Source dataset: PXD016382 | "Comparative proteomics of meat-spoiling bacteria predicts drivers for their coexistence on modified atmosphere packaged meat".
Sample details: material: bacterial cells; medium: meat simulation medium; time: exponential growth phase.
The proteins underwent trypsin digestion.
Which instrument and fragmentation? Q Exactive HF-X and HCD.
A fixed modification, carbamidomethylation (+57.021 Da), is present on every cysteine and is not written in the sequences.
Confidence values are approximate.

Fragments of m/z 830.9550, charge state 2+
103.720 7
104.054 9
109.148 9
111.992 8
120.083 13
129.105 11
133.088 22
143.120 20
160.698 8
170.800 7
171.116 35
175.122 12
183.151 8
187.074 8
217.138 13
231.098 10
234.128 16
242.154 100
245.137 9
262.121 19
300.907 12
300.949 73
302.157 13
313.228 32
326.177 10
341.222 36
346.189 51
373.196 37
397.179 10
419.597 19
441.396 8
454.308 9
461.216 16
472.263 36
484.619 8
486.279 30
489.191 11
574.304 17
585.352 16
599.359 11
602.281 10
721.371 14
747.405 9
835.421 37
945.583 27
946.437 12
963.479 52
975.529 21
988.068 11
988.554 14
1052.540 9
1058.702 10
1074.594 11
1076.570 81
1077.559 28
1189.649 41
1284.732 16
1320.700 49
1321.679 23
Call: VAAVMILQNFLDGNR [99%]
Calculated monoisotopic mass: 1659.8767 Da; Error: +11.3 ppm; Cleavages seen: 12 of 14; Measured neutral mass: 1659.895 Da
Assignments:
103.720 7 unassigned
104.054 9 immonium M
109.148 9 unassigned
111.992 8 unassigned
120.083 13 immonium F
129.105 11 unassigned
133.088 22 unassigned
143.120 20 a_2
160.698 8 unassigned
170.800 7 unassigned
171.116 35 b_2
175.122 12 y_1
183.151 8 unassigned
187.074 8 unassigned
217.138 13 unassigned
231.098 10 unassigned
234.128 16 internal NF-CO
242.154 100 b_3
245.137 9 internal MI
262.121 19 internal NF
300.907 12 unassigned
300.949 73 unassigned
302.157 13 internal AVM
313.228 32 a_4
326.177 10 unassigned
341.222 36 b_4
346.189 51 y_3
373.196 37 internal AAVM
397.179 10 unassigned
419.597 19 unassigned
441.396 8 unassigned
454.308 9 unassigned
461.216 16 y_4
472.263 36 b_5
484.619 8 unassigned
486.279 30 internal MILQ
489.191 11 unassigned
574.304 17 y_5
585.352 16 b_6
599.359 11 unassigned
602.281 10 unassigned
721.371 14 y_6
747.405 9 unassigned
835.421 37 y_7
945.583 27 unassigned
946.437 12 unassigned
963.479 52 y_8
975.529 21 unassigned
988.068 11 unassigned
988.554 14 unassigned
1052.540 9 unassigned
1058.702 10 unassigned
1074.594 11 unassigned
1076.570 81 y_9
1077.559 28 unassigned
1189.649 41 y_10
1284.732 16 unassigned
1320.700 49 y_11
1321.679 23 unassigned